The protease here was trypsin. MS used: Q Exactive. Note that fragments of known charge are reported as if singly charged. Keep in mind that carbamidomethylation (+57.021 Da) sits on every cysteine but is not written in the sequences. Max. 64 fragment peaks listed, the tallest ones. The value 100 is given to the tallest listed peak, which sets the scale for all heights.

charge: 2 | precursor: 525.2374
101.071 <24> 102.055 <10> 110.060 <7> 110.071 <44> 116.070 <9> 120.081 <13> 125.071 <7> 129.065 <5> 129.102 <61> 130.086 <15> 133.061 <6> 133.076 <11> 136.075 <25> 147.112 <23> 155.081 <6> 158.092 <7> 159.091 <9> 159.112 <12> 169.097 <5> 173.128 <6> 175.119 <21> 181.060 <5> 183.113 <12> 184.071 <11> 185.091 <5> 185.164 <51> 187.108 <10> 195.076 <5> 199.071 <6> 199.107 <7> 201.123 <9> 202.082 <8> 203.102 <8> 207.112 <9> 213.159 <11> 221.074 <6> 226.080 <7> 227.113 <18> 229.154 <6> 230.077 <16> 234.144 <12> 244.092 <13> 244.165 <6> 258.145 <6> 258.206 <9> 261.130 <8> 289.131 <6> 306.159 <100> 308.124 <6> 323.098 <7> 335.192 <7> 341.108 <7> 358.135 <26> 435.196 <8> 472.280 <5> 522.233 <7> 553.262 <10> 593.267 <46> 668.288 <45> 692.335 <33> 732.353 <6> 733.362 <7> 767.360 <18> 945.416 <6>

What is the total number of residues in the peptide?
Number of residues: 9.

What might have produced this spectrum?
NDQVATDMR
Posterior probability: 99%
Alternatives: none

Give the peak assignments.
y1 = 175.119, y2 = 306.159, y4 = 522.233, y5 = 593.267, y6 = 692.335, b2 = 230.077, b3 = 358.135, y1-NH3 = 158.092, y2-NH3 = 289.131, b3-NH3 = 341.108, a2 = 202.082, Q immonium = 101.071

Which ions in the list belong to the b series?
b2 and b3.

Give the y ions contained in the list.
y1, y2, y4, y5 and y6.